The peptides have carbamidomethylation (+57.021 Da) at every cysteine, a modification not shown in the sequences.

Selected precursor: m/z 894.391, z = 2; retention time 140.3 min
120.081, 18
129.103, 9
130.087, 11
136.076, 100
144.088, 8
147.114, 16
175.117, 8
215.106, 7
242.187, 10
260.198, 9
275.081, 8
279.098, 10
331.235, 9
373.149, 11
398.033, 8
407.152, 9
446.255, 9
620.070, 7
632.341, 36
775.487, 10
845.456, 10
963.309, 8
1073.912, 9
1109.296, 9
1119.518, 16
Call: AGYDDFNCNVWDALK - near certain
Modified residues: only the fixed ones | Intensity explained: 80% | Cleavages seen: 8 of 14 | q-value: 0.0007 | Organism: Homo sapiens | Neutral mass: 1786.767 Da | Peptide ends: one end was not made by the enzyme
Ions assigned: 120.081 immonium F | 129.103 y1-H2O | 130.087 y1-NH3 | 136.076 immonium Y | 147.114 y1 | 242.187 y2-H2O | 260.198 y2 | 275.081 int. NC | 279.098 int. YD | 331.235 y3 | 373.149 int. WDA | 407.152 b4 | 446.255 y4 | 632.341 y5 | 845.456 y7 | 1119.518 y9

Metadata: The sample under study is from Homo sapiens. The sample: material: brain tumor tissue; clinical group: meningioma. Cleaved with trypsin. The measurements used Q Exactive as the mass spectrometer and HCD for fragmentation.